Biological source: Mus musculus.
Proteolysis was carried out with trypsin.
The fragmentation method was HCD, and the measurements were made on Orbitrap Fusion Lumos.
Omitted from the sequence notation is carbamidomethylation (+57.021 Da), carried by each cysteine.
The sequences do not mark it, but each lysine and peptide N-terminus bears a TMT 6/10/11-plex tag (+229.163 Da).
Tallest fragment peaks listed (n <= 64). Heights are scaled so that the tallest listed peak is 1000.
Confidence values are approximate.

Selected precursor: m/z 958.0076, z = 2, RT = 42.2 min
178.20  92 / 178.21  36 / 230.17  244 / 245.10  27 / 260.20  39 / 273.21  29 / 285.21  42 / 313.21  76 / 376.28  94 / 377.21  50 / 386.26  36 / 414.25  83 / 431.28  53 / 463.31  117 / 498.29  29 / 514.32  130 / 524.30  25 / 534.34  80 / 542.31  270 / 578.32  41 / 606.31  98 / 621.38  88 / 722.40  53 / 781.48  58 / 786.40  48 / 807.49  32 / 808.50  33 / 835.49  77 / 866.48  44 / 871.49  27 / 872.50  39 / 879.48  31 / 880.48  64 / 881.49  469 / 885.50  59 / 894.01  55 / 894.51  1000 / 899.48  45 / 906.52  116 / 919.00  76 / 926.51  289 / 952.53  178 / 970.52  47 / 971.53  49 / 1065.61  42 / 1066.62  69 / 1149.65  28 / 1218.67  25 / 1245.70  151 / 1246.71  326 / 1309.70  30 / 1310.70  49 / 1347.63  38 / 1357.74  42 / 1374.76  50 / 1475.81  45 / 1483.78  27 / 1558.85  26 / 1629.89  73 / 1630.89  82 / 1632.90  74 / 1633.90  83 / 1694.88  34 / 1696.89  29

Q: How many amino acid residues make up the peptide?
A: Number of residues: 13.

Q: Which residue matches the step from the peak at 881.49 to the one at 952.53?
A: Spacing 71.04 -> alanine (A), residue mass 71.04.

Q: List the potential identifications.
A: M(+15.99)TQPM(+15.99)IAPYSASK
ID confidence: high, 99%
Other contenders: none in contention

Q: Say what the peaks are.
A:
- 230.17: intact tag
- 376.28: y1
- 377.21: b1
- 414.25: b2-CH4SO
- 463.31: y2
- 524.30: y8-H2O++
- 534.34: y3
- 542.31: b3-CH4SO
- 578.32: a3
- 606.31: b3
- 621.38: y4
- 786.40: b5-CH4SO
- 881.49: y6
- 899.48: b6-CH4SO
- 952.53: y7
- 970.52: b7-CH4SO
- 971.53: b7-CH4SO M+1
- 1065.61: y8
- 1245.70: y10-CH4SO
- 1309.70: y10

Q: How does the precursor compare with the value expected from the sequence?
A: The mass error is +0.5 ppm, as the calculated m/z is 958.0071.

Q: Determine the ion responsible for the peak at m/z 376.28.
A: At m/z 376.28: y1, corresponding to the last residue (K), charge 1+.

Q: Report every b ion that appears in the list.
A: b1 and b3.

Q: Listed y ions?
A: y1, y2, y3, y4, y6, y7, y8 and y10.